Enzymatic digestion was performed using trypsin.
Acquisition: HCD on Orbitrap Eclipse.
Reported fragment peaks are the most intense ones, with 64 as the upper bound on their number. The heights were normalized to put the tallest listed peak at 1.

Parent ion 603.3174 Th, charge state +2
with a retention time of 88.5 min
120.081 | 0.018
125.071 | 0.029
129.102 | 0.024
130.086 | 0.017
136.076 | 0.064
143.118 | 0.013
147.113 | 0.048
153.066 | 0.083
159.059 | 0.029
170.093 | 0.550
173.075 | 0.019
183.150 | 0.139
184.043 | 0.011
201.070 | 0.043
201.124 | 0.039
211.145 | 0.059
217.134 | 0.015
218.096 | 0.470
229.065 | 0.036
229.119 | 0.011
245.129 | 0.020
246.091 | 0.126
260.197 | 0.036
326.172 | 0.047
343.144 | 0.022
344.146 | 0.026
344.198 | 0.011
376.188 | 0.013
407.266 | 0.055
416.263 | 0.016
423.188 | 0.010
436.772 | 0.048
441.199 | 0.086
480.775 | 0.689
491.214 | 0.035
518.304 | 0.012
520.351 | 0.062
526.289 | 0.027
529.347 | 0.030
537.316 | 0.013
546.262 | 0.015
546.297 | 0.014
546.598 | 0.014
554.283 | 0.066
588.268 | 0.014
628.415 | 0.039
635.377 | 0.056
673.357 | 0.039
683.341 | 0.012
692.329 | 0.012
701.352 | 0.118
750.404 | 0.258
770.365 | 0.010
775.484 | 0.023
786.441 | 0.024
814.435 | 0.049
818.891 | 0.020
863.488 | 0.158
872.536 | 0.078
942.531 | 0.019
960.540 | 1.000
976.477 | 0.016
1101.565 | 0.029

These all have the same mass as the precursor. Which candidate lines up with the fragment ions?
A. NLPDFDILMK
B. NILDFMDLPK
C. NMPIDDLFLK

Answer: C

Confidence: high, 99%
What each peak is:
- 120.08: immonium F
- 129.10: y1-H2O
- 130.09: y1-NH3
- 147.11: y1
- 183.15: internal PI-CO
- 201.12: internal ID-CO
- 211.15: internal PI
- 218.10: a2
- 229.07: b2-NH3
- 229.12: internal ID
- 246.09: b2
- 260.20: y2
- 326.17: internal PID
- 343.14: b3
- 344.15: internal IDD
- 376.19: internal DLF
- 407.27: y3
- 441.20: internal PIDD
- 480.78: y8(2+)
- 491.21: internal DDLF
- 520.35: y4
- 546.30: y9(2+)
- 554.28: internal PIDDL
- 635.38: y5
- 701.35: internal PIDDLF
- 750.40: y6
- 863.49: y7
- 942.53: y8-H2O
- 960.54: y8